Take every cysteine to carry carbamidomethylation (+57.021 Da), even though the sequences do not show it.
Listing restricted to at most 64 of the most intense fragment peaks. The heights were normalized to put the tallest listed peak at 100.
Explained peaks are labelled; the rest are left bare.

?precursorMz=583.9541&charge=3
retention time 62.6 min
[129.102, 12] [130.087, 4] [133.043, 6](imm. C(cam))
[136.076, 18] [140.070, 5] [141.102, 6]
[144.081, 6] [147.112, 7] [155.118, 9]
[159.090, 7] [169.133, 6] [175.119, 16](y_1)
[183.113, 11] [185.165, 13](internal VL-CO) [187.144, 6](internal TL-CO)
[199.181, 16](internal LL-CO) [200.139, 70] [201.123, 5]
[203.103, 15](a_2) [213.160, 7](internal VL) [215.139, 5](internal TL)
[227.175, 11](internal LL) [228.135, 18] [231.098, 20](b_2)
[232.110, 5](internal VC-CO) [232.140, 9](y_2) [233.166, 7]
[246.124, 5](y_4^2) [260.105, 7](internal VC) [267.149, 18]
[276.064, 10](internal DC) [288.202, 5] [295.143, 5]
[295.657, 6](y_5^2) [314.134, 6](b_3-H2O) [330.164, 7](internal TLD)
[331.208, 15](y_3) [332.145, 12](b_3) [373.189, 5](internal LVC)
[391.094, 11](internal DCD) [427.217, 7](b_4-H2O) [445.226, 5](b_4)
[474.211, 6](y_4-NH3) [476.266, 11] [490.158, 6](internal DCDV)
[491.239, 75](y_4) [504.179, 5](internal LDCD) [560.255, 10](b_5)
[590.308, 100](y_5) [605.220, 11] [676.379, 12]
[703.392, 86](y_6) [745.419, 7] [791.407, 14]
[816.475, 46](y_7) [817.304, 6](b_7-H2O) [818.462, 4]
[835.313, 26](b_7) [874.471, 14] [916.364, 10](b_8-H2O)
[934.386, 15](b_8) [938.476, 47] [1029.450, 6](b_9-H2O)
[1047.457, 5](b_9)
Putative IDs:
1. TETLDCDVLLVCVGR [very high]
Elemental formula: C72H124N20O26S2
Theoretical neutral mass: 1748.8437 Da
Precursor mass error: -1.8 ppm
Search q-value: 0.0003
From protein: Dihydrolipoyl dehydrogenase (PSYICH_LOCUS2886, A0A9P0G820)
Position in protein: 298-312
Precursor neutral mass: 1748.840 Da

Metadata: Species: Psylliodes chrysocephalus. Experimental condition: material: whole body, adult females (pool of 4). Cleavage enzyme: trypsin. The instrument was Q Exactive, and the fragmentation method was HCD.